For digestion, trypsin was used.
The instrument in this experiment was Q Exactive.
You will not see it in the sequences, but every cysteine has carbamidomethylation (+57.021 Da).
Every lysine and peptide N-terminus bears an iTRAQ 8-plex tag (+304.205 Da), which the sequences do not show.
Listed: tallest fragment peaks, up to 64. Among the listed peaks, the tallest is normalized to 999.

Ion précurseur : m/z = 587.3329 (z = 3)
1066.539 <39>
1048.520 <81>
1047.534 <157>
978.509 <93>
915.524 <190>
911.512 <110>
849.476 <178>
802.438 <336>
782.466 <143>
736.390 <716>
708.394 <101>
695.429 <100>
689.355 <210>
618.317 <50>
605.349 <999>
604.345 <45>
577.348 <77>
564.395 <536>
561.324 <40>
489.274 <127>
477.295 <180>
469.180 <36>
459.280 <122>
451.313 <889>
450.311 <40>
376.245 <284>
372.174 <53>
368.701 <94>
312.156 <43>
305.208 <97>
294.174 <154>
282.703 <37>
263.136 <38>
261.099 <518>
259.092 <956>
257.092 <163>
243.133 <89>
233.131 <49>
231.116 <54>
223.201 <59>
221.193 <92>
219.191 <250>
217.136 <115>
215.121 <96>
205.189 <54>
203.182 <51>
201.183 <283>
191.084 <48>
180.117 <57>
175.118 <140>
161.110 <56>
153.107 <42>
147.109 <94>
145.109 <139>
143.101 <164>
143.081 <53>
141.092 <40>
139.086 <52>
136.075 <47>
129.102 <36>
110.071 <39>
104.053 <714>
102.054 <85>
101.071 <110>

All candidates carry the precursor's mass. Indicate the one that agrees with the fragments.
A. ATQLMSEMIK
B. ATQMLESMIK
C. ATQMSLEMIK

B, i.e. ATQMLESMIK. Count the b and y ions that match: 8 for A, 11 for B and 7 for C.

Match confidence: firm, 99%
What each peak is: {"Imm-Q": 101.071, "Imm-E": 102.054, "Imm-M": 104.053, "int. LE": 243.133, "y2++": 282.703, "cleaved tag": 305.208, "b1+": 376.245, "y1+": 451.313, "b2-H2O+": 459.280, "b2+": 477.295, "y2+": 564.395, "a3+": 577.348, "b3+": 605.349, "y3+": 695.429, "a4+": 708.394, "b4+": 736.390, "y4+": 782.466, "b5+": 849.476, "y5+": 911.512, "b6+": 978.509, "b7-H2O+": 1047.534, "b7-NH3+": 1048.520}